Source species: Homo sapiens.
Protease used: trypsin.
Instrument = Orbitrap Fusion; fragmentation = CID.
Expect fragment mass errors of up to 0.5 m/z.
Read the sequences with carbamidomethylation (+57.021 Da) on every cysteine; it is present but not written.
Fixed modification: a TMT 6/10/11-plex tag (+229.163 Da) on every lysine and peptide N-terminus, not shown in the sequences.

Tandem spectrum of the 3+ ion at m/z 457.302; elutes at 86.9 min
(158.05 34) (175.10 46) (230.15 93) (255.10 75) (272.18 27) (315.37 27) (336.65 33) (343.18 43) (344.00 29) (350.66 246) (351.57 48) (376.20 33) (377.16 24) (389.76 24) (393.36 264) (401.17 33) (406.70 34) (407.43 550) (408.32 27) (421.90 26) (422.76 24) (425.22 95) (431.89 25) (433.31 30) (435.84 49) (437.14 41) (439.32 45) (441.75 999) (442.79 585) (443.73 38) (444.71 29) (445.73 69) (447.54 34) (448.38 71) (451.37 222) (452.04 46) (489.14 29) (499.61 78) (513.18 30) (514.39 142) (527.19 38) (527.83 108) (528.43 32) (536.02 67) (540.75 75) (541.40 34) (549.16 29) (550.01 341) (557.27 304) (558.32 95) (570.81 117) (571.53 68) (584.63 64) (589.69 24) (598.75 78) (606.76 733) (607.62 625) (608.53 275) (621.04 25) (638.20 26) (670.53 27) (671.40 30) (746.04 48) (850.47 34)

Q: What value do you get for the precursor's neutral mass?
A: The expression (m/z − 1.00728) × 3 evaluates to 1368.884 Da.

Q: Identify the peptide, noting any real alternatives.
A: IKIPSTPR (prob. 99%)

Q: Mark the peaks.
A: 175.10 (y1), 272.18 (y2), 343.18 (b1), 350.66 (b2++), 407.43 (b3++), 451.37 (p-H2O+++), 514.39 (y7++), 550.01 (b6++), 557.27 (y5), 558.32 (y5 iso1), 670.53 (y6)